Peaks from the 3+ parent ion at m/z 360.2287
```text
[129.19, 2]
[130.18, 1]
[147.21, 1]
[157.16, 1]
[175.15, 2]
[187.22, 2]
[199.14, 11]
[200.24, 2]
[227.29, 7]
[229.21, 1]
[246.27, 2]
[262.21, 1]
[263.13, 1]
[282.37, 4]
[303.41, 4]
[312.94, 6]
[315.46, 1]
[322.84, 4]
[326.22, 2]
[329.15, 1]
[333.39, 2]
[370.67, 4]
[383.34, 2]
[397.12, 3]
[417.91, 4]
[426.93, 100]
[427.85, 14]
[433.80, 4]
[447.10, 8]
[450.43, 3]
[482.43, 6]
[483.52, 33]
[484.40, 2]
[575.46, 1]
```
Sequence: ILIDKLHAR
Match confidence: very strong
Modified residues: none
Molecular formula: C49H87N15O12
Bond coverage: 5 of 8
Order taken from the database: I3-D4, K5-L6, A8-R9
Matched peaks: 246.27 y2+; 383.34 y3+; 312.94 y5++; 426.93 y7++; 483.52 y8++; 227.29 b2+; 199.14 a2+

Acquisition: Protein cleavage by trypsin. Instrument used: LTQ Orbitrap Velos. Fragment m/z values are accurate only to about 0.5.